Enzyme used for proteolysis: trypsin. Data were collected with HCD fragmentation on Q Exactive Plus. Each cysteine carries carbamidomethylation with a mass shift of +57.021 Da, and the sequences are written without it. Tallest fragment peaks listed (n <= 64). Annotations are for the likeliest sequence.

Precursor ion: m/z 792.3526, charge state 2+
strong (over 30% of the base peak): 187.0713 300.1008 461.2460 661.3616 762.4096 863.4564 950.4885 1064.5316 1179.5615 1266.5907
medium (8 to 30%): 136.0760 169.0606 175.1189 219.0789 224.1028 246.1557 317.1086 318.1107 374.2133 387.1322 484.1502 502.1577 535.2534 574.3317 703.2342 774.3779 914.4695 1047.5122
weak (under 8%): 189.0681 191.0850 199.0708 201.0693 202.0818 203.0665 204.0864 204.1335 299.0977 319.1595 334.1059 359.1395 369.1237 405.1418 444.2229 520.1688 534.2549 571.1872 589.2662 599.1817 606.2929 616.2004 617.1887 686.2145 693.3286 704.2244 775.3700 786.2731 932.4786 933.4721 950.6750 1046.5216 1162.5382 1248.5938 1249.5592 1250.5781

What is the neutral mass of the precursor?
1582.691 Da, i.e. (m/z − 1.00728) × 2.

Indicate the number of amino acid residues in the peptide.
Residues: 15.

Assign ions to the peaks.
- 169.0606: b2-H2O+
- 175.1189: y1+
- 187.0713: b2+
- 189.0681: GM internal
- 191.0850: MS-CO internal
- 201.0693: MS-H2O internal
- 202.0818: NS internal
- 203.0665: SN(+0.98) internal
- 219.0789: MS internal
- 246.1557: y2+
- 299.0977: SN(+0.98)N-H2O internal
- 300.1008: b3-H2O+
- 317.1086: SN(+0.98)N internal
- 318.1107: b3+
- 334.1059: MSN(+0.98) internal
- 374.2133: y3+
- 387.1322: b4-H2O+
- 405.1418: b4+
- 444.2229: y4-NH3+
- 461.2460: y4+
- 502.1577: b5-H2O+
- 520.1688: b5+
- 574.3317: y5+
- 616.2004: b6-H2O+
- 617.1887: b6-NH3+
- 661.3616: y6+
- 703.2342: b7-H2O+
- 704.2244: b7-NH3+
- 762.4096: y7+
- 863.4564: y8+
- 932.4786: y9-H2O+
- 950.4885: y9+
- 1046.5216: y10-H2O+
- 1047.5122: y10-NH3+
- 1064.5316: y10+
- 1162.5382: y11-NH3+
- 1179.5615: y11+
- 1249.5592: y12-NH3+
- 1266.5907: y12+

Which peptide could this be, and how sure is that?
EGMSN(+0.98)NSTTSISQAR
Conf.: firm

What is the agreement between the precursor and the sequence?
Taking 792.3519 as the calculated m/z, the error equals +0.8 ppm.

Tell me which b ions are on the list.
b2, b3, b4 and b5.

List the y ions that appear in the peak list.
y1, y2, y3, y4, y5, y6, y7, y8, y9, y10, y11 and y12.